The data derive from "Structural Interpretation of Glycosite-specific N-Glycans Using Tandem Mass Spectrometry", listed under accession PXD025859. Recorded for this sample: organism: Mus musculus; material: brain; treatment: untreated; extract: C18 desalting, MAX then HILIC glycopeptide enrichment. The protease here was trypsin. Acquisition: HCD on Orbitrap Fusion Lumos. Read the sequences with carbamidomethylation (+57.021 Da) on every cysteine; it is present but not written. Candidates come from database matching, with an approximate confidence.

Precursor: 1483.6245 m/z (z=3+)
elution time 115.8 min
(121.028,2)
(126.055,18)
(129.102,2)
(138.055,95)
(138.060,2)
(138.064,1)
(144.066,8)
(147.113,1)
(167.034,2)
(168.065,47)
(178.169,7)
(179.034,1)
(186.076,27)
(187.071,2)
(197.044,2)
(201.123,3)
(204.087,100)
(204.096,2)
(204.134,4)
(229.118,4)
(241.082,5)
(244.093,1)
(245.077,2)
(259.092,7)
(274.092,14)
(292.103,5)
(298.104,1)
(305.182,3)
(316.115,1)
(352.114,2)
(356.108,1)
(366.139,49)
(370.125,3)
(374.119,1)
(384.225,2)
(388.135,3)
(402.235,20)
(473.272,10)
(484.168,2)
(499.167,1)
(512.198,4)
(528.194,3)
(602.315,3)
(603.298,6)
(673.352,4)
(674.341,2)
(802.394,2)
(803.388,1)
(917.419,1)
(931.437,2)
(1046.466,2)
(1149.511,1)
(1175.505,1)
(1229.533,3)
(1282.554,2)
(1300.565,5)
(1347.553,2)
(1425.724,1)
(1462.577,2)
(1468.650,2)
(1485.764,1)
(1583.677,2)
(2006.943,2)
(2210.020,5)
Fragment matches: y1 +K (147.113), y5 (603.298), y6 +A (674.341), y7 +E (803.388), y8 +N (917.419), y10 +TM (1149.511), y1-H2O (129.102), HexNAc fragment oxonium (138.055), HexNAc fragment oxonium (144.066), HexNAc-2H2O oxonium (168.065), HexNAc-H2O oxonium (186.076), HexNAc oxonium (204.087), HexHexNAc oxonium (366.139), HexHexNAcFuc oxonium (512.198), Hex2HexNAc oxonium (528.194), Y0 (2006.943), Y1 (2210.020), IS internal (201.123), EE-H2O internal (241.082), NE internal (244.093), EE internal (259.092)
Hits: {"AVISMLNETMNEAPEETK plus an N-glycan near 2442 Da; its composition is open": "90%"}
Precursor neutral mass: 4447.852 Da